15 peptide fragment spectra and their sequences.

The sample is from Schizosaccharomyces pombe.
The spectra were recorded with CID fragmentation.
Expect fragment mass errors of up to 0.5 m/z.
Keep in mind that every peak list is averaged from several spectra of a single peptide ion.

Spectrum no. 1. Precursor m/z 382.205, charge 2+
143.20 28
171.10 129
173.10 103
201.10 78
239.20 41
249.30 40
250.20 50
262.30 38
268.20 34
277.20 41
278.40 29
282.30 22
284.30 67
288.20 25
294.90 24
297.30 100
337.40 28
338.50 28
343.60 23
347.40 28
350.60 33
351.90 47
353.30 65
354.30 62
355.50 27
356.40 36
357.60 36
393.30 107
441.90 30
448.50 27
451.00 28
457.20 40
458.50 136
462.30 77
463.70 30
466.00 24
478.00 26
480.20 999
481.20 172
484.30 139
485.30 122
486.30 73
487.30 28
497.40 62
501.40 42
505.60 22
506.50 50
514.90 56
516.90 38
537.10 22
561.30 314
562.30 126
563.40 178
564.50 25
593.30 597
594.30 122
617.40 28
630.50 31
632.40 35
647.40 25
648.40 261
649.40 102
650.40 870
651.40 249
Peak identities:
y2 262.30
y3 393.30
y4 480.20
y5 593.30
y5++ 297.30
y6 650.40
b2 171.10
b3 284.30
b6 617.40
y4-H2O 462.30
y6-H2O 632.40
b4-H2O 353.30
b5-H2O 484.30
a2 143.20
y4 isotope 481.20
y5 isotope 594.30
y6 isotope 651.40
Assignment: LGISMDK
Conf.: almost certain
Organism: Schizosaccharomyces pombe

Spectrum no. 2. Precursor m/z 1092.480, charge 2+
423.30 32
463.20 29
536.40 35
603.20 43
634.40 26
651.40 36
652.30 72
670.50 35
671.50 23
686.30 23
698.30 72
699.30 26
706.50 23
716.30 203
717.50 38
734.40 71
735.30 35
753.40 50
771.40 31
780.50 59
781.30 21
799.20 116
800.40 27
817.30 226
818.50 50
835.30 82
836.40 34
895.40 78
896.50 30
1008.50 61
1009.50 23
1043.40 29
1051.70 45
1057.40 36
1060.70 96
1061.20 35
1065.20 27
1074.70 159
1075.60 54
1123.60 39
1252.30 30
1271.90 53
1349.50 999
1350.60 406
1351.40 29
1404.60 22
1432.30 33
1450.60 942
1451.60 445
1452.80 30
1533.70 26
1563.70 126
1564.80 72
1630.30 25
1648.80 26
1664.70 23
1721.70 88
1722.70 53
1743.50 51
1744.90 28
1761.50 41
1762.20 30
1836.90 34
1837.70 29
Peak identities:
y3 423.30
y4 536.40
y5 651.40
y7 895.40
y8 1008.50
y9 1123.60
y11 1349.50
y12 1450.60
y13 1563.70
y14 1664.70
y15 1721.70
y16 1836.90
b4 463.20
b7 734.40
b8 835.30
b13 1404.60
b14 1533.70
b6-H2O 603.20
b7-H2O 716.30
b8-H2O 817.30
b10-H2O 1043.40
b7 isotope 735.30
b8 isotope 836.40
y7 isotope 896.50
y8 isotope 1009.50
y11 isotope 1350.60
y12 isotope 1451.60
y13 isotope 1564.80
y15 isotope 1722.70
Assignment: M[+15.9949]AEDGTITPEDIDEDIFEK
Conf.: almost certain
Organism: Schizosaccharomyces pombe

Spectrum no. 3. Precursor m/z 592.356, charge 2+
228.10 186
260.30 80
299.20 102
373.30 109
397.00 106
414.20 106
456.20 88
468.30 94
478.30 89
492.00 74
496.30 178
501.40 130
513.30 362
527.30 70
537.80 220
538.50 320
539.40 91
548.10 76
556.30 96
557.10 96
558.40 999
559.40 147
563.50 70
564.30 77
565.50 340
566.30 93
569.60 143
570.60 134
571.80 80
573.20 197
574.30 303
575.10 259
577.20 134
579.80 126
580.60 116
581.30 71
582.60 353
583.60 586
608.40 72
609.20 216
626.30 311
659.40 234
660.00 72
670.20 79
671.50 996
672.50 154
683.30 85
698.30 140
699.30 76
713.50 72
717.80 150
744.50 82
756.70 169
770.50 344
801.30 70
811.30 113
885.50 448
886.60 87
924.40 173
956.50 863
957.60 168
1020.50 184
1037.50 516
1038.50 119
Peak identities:
y2 260.30
y3 373.30
y4 501.40
y5 558.40
y6 671.50
y7 770.50
y8 885.50
y9 956.50
b2 228.10
b3 299.20
b4 414.20
b5 513.30
b6 626.30
b7 683.30
b8 811.30
b9 924.40
b10 1037.50
b4-NH3 397.00
b5-NH3 496.30
b6-H2O 608.40
b6-NH3 609.20
b10-NH3 1020.50
parent-H2O++ 583.60
y5 isotope 559.40
y6 isotope 672.50
y8 isotope 886.60
y9 isotope 957.60
b10 isotope 1038.50
Assignment: LNADVLGQLIK
Conf.: almost certain
Organism: Schizosaccharomyces pombe

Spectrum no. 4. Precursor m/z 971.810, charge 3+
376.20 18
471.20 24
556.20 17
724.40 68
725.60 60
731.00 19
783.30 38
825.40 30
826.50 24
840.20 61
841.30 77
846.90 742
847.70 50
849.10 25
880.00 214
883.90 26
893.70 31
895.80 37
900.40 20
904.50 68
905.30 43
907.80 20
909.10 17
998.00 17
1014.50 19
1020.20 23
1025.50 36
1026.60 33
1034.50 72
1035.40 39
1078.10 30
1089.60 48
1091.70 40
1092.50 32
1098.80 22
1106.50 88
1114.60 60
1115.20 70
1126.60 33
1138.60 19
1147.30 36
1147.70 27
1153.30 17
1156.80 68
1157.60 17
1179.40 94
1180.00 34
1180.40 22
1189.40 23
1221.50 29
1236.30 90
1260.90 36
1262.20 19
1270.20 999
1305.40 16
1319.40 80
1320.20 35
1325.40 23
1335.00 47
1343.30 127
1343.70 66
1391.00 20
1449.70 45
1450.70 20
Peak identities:
y6 724.40
y7 825.40
y9 1025.50
y10 1126.60
y13 1449.70
y16++ 904.50
y18++ 1034.50
y20++ 1156.80
y22+++ 846.90
y23++ 1319.40
y23+++ 880.00
b3 376.20
b9 1106.50
y13 isotope 1450.70
Assignment: LYVPEEDFIENDPIITSLTPEHDAR
Conf.: almost certain
Organism: Schizosaccharomyces pombe

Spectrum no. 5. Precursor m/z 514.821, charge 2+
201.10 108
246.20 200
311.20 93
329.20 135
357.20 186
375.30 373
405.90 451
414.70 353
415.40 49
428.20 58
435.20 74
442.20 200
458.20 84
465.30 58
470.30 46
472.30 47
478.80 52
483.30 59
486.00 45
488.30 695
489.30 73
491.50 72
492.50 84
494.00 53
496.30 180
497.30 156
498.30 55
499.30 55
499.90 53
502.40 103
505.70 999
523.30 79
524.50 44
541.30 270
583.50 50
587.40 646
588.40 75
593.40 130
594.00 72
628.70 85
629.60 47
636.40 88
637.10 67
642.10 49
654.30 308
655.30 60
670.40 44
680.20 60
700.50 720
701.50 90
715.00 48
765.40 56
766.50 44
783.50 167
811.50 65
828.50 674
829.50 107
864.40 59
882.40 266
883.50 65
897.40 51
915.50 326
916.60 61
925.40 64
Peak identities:
y2 246.20
y3 375.30
y4 488.30
y5 587.40
y6 700.50
y7 828.50
y7++ 414.70
y8 915.50
y8++ 458.20
b2 201.10
b3 329.20
b4 442.20
b5 541.30
b6 654.30
b7 783.50
b8 882.40
y3-H2O 357.20
y4-H2O 470.30
y7-NH3 811.50
b3-H2O 311.20
b5-H2O 523.30
b6-H2O 636.40
b7-H2O 765.40
parent-H2O++ 505.70
y4 isotope 489.30
y5 isotope 588.40
b6 isotope 655.30
y6 isotope 701.50
y7 isotope 829.50
b8 isotope 883.50
y8 isotope 916.60
Assignment: ISQLVLEVK
Conf.: almost certain
Organism: Schizosaccharomyces pombe

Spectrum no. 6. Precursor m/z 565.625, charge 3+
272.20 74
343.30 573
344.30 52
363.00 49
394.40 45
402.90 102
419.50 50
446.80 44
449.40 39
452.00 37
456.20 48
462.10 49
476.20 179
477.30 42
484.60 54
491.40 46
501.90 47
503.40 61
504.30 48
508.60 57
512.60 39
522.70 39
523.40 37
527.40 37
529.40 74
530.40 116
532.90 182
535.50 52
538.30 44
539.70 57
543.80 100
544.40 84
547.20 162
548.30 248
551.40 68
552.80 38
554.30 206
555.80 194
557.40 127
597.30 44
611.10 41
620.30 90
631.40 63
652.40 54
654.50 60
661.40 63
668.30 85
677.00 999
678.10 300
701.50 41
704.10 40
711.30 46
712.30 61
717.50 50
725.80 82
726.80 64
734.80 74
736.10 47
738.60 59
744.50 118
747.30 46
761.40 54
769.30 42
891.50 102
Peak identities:
y2 272.20
y3 343.30
y6 717.50
y7++ 402.90
y8++ 476.20
y9++ 532.90
y10++ 597.30
y11++ 661.40
b5 631.40
b6 744.50
b7 891.50
b10++ 620.30
b11++ 677.00
b9-H2O++ 554.30
Assignment: LLFQELM[+15.9949]SM[+15.9949]NIAPR
Conf.: almost certain
Organism: Schizosaccharomyces pombe

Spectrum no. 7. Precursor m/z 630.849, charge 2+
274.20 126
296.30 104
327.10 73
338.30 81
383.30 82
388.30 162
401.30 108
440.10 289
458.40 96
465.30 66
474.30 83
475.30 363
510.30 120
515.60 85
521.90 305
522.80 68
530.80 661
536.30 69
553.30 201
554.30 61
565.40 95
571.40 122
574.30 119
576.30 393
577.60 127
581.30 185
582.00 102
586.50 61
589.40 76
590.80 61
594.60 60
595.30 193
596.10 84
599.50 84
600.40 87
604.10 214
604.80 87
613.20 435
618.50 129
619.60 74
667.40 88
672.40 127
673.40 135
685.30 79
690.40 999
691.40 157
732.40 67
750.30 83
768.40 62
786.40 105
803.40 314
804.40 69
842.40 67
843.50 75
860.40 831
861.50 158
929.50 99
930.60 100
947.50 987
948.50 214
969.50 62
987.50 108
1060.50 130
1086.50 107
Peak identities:
y2 274.20
y3 388.30
y4 475.30
y5 576.30
y6 690.40
y7 803.40
y8 860.40
y9 947.50
y9++ 474.30
y10 1060.50
y10++ 530.80
y11++ 574.30
b4 401.30
b5 458.40
b6 571.40
b7 685.30
b8 786.40
b10 987.50
b11 1086.50
y6-H2O 672.40
y8-H2O 842.40
y8-NH3 843.50
y9-H2O 929.50
y9-H2O++ 465.30
y10-H2O++ 521.90
b3-H2O 296.30
b4-H2O 383.30
b6-H2O 553.30
b7-H2O 667.40
b8-H2O 768.40
b10-H2O 969.50
b6-H2O isotope 554.30
y6 isotope 691.40
y7 isotope 804.40
y8 isotope 861.50
y9 isotope 948.50
Assignment: ISISGLNTSNVR
Conf.: almost certain
Organism: Schizosaccharomyces pombe

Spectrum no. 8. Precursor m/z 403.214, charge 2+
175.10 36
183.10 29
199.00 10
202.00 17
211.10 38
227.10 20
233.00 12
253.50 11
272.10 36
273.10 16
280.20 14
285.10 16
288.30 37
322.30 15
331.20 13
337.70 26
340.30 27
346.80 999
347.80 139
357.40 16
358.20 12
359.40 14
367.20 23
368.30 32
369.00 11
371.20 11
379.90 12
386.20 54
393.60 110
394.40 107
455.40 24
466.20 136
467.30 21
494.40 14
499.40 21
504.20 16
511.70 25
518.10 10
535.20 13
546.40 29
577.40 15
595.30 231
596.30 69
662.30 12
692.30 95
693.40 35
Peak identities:
y1 175.10
y4 466.20
y5 595.30
y6 692.30
y6++ 346.80
b2 211.10
b3 340.30
a2 183.10
y4 isotope 467.30
y5 isotope 596.30
y6 isotope 693.40
Assignment: LPEGSFR
Conf.: almost certain
Organism: Schizosaccharomyces pombe

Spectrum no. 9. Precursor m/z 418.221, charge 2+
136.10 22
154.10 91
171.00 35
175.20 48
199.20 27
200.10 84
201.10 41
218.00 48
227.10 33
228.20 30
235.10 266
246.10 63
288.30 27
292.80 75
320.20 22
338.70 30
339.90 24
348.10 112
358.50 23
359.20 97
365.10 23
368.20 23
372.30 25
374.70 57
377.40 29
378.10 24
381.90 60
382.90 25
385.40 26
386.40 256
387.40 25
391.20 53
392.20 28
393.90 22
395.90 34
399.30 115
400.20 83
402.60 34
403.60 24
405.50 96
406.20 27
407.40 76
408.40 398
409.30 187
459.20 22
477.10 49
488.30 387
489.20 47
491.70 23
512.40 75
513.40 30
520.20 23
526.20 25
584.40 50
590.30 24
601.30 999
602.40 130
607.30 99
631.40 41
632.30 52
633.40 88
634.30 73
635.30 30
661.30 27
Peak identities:
y1 175.20
y2 246.10
y3 359.20
y4 488.30
y5 601.30
b2 235.10
b3 348.10
b4 477.10
b5 590.30
b6 661.30
b4-H2O 459.20
a3 320.20
y4 isotope 489.20
y5 isotope 602.40
Assignment: SM[+15.9949]IELAR
Conf.: almost certain
Organism: Schizosaccharomyces pombe

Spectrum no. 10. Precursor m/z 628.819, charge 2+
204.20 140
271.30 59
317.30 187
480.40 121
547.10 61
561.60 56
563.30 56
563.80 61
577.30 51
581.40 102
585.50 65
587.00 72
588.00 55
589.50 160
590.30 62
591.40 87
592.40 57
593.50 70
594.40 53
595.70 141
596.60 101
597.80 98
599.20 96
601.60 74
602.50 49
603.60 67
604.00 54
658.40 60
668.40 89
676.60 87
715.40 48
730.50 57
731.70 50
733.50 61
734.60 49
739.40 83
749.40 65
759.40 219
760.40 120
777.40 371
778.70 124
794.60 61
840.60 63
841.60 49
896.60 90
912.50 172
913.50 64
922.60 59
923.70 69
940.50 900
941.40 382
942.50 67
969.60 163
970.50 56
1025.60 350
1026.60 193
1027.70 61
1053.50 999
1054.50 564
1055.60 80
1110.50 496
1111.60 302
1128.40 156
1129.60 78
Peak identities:
y2 204.20
y3 317.30
y4 480.40
y5 581.40
y6 668.40
y7 739.40
y8 840.60
y9 969.60
b7 777.40
b8 940.50
b9 1053.50
b10 1110.50
b2-NH3 271.30
b6-H2O 658.40
b7-H2O 759.40
b8-H2O 922.60
a7 749.40
a8 912.50
a9 1025.60
b8 isotope 941.40
y9 isotope 970.50
b9 isotope 1054.50
b10 isotope 1111.60
Assignment: MRETASTYLGK
Conf.: almost certain
Organism: Schizosaccharomyces pombe

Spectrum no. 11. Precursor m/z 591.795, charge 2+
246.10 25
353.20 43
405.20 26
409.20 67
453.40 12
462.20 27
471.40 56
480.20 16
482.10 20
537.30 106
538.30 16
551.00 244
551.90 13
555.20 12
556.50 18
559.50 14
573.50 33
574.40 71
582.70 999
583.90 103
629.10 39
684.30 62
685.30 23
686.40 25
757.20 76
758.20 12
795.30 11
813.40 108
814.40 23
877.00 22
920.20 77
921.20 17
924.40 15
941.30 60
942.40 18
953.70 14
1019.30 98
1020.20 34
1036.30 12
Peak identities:
y2 246.10
y3 409.20
y4 480.20
y5 537.30
y6 684.30
y7 813.40
y8 941.30
y7-H2O 795.30
b3-NH3 353.20
b4-NH3 482.10
b7-NH3 757.20
b9-NH3 1019.30
parent-H2O++ 582.70
y5 isotope 538.30
b7-NH3 isotope 758.20
y7 isotope 814.40
y8 isotope 942.40
b9-NH3 isotope 1020.20
Assignment: QIQEM[+15.9949]GAYVK
Conf.: almost certain
Organism: Schizosaccharomyces pombe

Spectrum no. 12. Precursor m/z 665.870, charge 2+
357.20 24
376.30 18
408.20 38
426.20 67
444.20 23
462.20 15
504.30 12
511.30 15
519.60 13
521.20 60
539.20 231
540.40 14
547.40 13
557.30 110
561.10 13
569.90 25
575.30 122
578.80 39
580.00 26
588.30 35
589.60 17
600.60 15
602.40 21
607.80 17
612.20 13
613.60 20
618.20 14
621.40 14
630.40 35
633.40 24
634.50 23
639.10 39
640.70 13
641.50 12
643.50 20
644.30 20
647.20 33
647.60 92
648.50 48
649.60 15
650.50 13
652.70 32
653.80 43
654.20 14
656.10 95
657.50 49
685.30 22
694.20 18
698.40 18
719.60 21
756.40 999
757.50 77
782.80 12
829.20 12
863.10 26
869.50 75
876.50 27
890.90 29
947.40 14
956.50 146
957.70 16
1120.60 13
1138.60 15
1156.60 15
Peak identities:
y7 756.40
y8 869.50
y9 956.50
b6 575.30
b4-H2O 357.20
b5-H2O 444.20
b6-H2O 557.30
y7 isotope 757.50
Assignment: SSSISIPSNALVR
Conf.: highly likely
Organism: Schizosaccharomyces pombe

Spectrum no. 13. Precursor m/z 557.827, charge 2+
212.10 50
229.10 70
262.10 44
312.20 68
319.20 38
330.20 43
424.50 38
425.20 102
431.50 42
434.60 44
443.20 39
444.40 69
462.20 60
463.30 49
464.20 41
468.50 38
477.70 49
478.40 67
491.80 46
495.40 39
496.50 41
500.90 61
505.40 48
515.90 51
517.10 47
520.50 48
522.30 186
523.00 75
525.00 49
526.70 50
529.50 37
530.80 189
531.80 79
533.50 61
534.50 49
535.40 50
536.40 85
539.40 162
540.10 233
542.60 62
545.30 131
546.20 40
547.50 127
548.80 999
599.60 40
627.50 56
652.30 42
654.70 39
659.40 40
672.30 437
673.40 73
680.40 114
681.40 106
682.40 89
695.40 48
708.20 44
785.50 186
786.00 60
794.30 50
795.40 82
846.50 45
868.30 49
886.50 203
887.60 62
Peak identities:
y4 462.20
y6 672.30
y7 785.50
y8 886.50
b2 229.10
b3 330.20
b4 443.20
b5 540.10
b2-NH3 212.10
b3-H2O 312.20
b4-H2O 425.20
b5-H2O 522.30
parent-H2O++ 548.80
y6 isotope 673.40
y8 isotope 887.60
Assignment: NNTLPLLTTK
Conf.: almost certain
Organism: Schizosaccharomyces pombe

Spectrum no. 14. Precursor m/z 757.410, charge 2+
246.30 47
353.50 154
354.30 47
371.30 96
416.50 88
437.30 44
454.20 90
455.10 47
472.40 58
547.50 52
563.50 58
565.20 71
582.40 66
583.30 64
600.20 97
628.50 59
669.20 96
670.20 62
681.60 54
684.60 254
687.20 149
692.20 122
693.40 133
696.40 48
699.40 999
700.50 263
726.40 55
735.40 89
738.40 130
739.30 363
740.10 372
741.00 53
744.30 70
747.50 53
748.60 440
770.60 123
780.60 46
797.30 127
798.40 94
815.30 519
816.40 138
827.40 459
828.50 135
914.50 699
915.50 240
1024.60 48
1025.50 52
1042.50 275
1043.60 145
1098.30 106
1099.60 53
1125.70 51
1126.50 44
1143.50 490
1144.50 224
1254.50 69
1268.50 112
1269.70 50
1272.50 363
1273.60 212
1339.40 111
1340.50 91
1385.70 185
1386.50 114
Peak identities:
y2 246.30
y6 699.40
y7 770.60
y8 827.40
y9 914.50
y10 1042.50
y11 1143.50
y12 1272.50
y13 1385.70
y13++ 693.40
b3 371.30
b4 472.40
b5 600.20
b6 687.20
b7 744.30
b8 815.30
b10 1098.30
b12 1268.50
y10-H2O 1024.60
y10-NH3 1025.50
y11-H2O 1125.70
y12-H2O 1254.50
b4-H2O 454.20
b5-H2O 582.40
b6-H2O 669.20
b7-H2O 726.40
b8-H2O 797.30
parent-H2O++ 748.60
y6 isotope 700.50
b8 isotope 816.40
y8 isotope 828.50
y9 isotope 915.50
y10 isotope 1043.60
y11 isotope 1144.50
b12 isotope 1269.70
y12 isotope 1273.60
y13 isotope 1386.50
Assignment: KLETQSGAPWGLAR
Conf.: almost certain
Organism: Schizosaccharomyces pombe

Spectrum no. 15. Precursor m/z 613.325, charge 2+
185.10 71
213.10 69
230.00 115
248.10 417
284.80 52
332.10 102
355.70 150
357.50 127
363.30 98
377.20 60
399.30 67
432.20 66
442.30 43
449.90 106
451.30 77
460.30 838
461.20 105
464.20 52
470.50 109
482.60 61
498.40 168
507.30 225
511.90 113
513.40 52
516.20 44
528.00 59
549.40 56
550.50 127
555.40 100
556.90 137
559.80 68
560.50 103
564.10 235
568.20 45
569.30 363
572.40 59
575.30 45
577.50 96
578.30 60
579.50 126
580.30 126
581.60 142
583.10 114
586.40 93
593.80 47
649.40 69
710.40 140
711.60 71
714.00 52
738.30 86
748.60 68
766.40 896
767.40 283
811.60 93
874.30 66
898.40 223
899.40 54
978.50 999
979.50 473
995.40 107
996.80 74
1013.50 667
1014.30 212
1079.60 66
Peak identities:
y2 248.10
y3 363.30
y4 460.30
y6 710.40
y6++ 355.70
y8 898.40
y8++ 449.90
y9 1013.50
y9++ 507.30
y10++ 556.90
b2 213.10
b5 516.20
b7 766.40
b9 978.50
b10 1079.60
y4-H2O 442.30
y5-NH3 580.30
y9-H2O 995.40
a2 185.10
y9-H2O++ or b5-H2O 498.40
y4 isotope 461.20
y6 isotope 711.60
b7 isotope 767.40
y8 isotope 899.40
b9 isotope 979.50
Assignment: IVDSTLHPDTK
Conf.: almost certain
Organism: Schizosaccharomyces pombe